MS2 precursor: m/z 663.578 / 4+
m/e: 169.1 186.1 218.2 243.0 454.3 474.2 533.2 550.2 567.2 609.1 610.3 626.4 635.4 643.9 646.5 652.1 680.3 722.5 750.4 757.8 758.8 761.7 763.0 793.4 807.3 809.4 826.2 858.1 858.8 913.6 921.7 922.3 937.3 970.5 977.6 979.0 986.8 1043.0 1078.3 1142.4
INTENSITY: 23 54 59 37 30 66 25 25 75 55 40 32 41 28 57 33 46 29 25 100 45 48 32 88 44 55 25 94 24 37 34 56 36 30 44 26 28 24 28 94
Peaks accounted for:
218.2  y2
454.3  b5
550.2  b6-17
567.2  b6
609.1  y5
680.3  b7
722.5  y12^2
757.8  y13^2
793.4  y14^2
809.4  b8
858.1  y15^2
922.3  y16^2
937.3  b9
986.8  y17^2
1043.0  y18^2
1078.3  b20^2
ID: NPQGGIIEQEAAIHHSNVM(ox)LYDAK
Confidence: fairly high
Monoisotopic mass: 2650.2809 Da
Share of listed intensity explained: 47%
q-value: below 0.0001
Organism: Filifactor alocis
Order taken from the database: N1-G5, I13-M19, Y21-D22, A23-K24

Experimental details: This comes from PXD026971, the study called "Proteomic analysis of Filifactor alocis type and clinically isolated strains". In terms of species, the sample is from Filifactor alocis. Experimental condition: material: cells; medium: fastidious anaerobe agar; time: 3 days; extract: tryptic digest (PreOmics iST). Cleavage enzyme: trypsin. Precursors were fragmented using HCD; instrument: Orbitrap Fusion. Low-resolution MS/MS; allow 0.5 m/z on fragment masses.